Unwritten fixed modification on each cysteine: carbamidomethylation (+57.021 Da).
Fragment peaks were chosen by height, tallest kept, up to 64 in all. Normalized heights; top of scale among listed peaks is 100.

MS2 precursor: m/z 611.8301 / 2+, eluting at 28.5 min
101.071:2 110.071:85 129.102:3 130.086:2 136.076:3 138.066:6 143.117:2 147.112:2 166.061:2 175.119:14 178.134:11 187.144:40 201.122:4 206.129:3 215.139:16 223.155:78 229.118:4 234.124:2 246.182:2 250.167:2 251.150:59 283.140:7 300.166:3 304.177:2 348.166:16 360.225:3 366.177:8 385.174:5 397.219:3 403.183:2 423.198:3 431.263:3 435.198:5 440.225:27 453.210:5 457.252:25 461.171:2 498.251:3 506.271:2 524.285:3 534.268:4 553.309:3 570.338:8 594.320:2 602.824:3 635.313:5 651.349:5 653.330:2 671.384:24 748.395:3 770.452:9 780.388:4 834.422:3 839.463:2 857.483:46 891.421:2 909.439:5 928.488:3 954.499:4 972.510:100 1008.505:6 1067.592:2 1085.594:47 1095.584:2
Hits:
* HLDSVTLPGQR - confident, 99%
Elemental formula: C52H87N17O17
Share of listed intensity explained: 86%
Observed mass: 1221.646 Da
Ion assignments: 972.510 = y9; 110.071 = H immonium; 223.155 = a2; 251.150 = b2; 1085.594 = y10; 857.483 = y8; 187.144 = internal TL-CO; 440.225 = y4-NH3; 457.252 = y4; 671.384 = y6; 348.166 = b3-H2O; 215.139 = internal TL; 175.119 = y1; 770.452 = y7; 366.177 = b3; 570.338 = y5; 283.140 = internal PGQ; 435.198 = b4-H2O; 635.313 = b6-H2O; 453.210 = b4; 201.122 = internal VT; 954.499 = y9-H2O; 534.268 = b5-H2O; 229.118 = internal LD; 602.824 = precursor-H2O++; 553.309 = y5-NH3; 748.395 = b7-H2O; 101.071 = Q immonium; 653.330 = b6; 1067.592 = y10-H2O; 403.183 = internal DSVT

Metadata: Sample details: run type: standard. Method used for fragmentation: HCD. Material: synthetic peptides.